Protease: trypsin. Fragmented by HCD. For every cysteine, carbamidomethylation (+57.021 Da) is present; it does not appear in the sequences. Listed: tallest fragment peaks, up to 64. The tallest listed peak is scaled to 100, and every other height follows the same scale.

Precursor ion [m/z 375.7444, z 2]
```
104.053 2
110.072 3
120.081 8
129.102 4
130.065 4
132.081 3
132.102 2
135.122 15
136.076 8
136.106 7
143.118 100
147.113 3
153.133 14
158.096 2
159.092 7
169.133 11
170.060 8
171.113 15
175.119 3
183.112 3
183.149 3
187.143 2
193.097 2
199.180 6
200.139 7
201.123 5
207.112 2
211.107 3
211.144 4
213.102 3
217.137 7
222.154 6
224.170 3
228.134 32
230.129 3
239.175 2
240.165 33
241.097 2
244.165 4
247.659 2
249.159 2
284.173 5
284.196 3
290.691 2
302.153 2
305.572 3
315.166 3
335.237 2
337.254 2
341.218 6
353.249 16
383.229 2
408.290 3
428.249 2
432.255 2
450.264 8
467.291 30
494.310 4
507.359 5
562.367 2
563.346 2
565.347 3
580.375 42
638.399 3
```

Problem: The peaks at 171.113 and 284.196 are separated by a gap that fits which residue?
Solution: Taking the difference yields 113.083, in agreement with leucine or isoleucine (L/I), residue mass 113.084.

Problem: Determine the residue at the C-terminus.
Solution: Residue: lysine (K).

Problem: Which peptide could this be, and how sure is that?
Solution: GLINLSK(+6) [99%]

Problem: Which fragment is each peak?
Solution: 153.133 [y1+], 240.165 [y2+], 353.249 [y3+], 467.291 [y4+], 580.375 [y5+], 290.691 [y5++], 171.113 [b2+], 284.196 [b3+], 135.122 [y1-H2O+], 136.106 [y1-NH3+], 222.154 [y2-H2O+], 335.237 [y3-H2O+], 450.264 [y4-NH3+], 562.367 [y5-H2O+], 563.346 [y5-NH3+], 143.118 [a2+], 183.112 [int LS-H2O], 200.139 [int IN-CO], 201.123 [int LS], 228.134 [int IN], 315.166 [int NLS], 341.218 [int LIN], 428.249 [int INLS]